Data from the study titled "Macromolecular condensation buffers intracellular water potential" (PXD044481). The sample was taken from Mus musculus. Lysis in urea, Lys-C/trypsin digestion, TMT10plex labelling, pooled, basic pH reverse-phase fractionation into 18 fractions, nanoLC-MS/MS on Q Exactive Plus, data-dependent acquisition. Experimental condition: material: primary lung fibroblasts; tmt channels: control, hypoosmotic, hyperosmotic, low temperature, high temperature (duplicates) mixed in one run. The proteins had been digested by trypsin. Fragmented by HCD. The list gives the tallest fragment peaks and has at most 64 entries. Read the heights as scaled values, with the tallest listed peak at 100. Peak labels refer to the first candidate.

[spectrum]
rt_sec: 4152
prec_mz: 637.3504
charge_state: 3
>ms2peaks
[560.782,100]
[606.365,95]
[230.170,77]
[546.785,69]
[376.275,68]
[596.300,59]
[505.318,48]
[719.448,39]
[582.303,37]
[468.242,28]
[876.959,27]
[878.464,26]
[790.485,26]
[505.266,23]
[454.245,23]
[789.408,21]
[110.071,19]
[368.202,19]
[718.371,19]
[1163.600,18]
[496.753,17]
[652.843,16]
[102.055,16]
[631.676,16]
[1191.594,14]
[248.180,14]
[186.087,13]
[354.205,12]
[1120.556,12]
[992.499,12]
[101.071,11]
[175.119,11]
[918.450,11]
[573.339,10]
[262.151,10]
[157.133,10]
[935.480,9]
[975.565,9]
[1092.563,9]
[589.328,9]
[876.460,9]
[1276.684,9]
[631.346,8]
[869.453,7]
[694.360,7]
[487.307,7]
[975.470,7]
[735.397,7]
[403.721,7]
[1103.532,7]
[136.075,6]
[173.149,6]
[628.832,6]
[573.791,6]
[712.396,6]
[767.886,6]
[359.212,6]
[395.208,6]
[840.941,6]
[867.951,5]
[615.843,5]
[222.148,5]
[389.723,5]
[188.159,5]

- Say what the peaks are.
  560.782 is b_8^2 | 230.170 is cleaved tag | 376.275 is y_1 | 596.300 is b_9^2 | 505.318 is y_2 | 719.448 is y_4 | 468.242 is b_6^2 | 790.485 is y_5 | 789.408 is b_5-NH3 | 368.202 is b_4^2 | 718.371 is b_4-NH3 | 1163.600 is a_9 | 496.753 is b_7^2 | 652.843 is b_10^2 | 102.055 is immonium E | 631.676 is p-NH3^3 | 1191.594 is b_9 | 186.087 is internal GQ | 1120.556 is b_8 | 992.499 is b_7 | 101.071 is immonium Q | 918.450 is b_6-NH3 | 935.480 is b_6 | 975.565 is y_7 | 1092.563 is a_8 | 589.328 is b_3-NH3 | 631.346 is p-H2O^3 | 694.360 is b_11-H2O^2 | 487.307 is y_2-H2O | 975.470 is b_7-NH3 | 735.397 is b_4 | 403.721 is b_5^2 | 1103.532 is b_8-NH3 | 136.075 is immonium Y | 767.886 is b_12^2 | 395.208 is b_5-NH3^2 | 222.148 is b_2^2

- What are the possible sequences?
  [TMT6plex]-GRYEAEGQALTEK[TMT6plex]
How sure: confident, 99%
Alternatives: none in contention

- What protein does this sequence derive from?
  Protein bicaudal D homolog 2 (Bicd2, Q921C5), residues 474 to 486.

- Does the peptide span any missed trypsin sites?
  1 in total, after R2.

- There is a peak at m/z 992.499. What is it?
  The peak at m/z 992.499 belongs to b_7, i.e. the first 7 residues (GRYEAEG), charge 1+.

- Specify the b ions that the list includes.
  b2, b4, b5, b6, b7, b8, b9, b10 and b12.